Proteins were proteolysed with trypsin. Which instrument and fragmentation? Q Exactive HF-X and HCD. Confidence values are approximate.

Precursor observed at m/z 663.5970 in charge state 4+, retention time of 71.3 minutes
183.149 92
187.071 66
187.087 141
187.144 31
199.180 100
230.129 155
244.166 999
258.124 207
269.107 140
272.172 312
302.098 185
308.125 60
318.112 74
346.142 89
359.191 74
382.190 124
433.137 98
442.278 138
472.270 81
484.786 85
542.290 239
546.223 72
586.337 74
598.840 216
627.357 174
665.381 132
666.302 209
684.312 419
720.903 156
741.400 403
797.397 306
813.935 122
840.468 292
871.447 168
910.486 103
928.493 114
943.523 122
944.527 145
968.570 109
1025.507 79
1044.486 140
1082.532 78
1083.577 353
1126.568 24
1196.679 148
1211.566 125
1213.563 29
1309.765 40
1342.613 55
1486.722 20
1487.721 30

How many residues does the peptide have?
Peptide length = 24 residues.

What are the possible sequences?
MHLSNTLLDGEMIIDKVNGQAVPR
Estimated confidence: secure, 99%

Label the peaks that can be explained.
{"187.071": "internal GE", "269.107": "b2", "272.172": "y2", "302.098": "internal DGE", "318.112": "internal GEM", "382.190": "b3", "433.137": "internal DGEM", "442.278": "y4", "484.786": "y9²⁺", "598.840": "y11²⁺", "627.357": "y6", "666.302": "b6-H2O", "684.312": "b6", "720.903": "y13²⁺", "741.400": "y7", "797.397": "b7", "813.935": "y15²⁺", "840.468": "y8", "871.447": "y16²⁺", "910.486": "b8", "968.570": "y9", "1025.507": "b9", "1082.532": "b10", "1196.679": "y11", "1211.566": "b11", "1309.765": "y12", "1342.613": "b12"}

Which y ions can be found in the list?
y2, y4, y6, y7, y8, y9, y11, y12, y13, y15 and y16.

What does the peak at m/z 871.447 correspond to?
The signal at m/z 871.447 is annotated y16²⁺: the last 16 residues (DGEMIIDKVNGQAVPR), charge 2+.

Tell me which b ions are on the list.
b2, b3, b6, b7, b8, b9, b10, b11 and b12.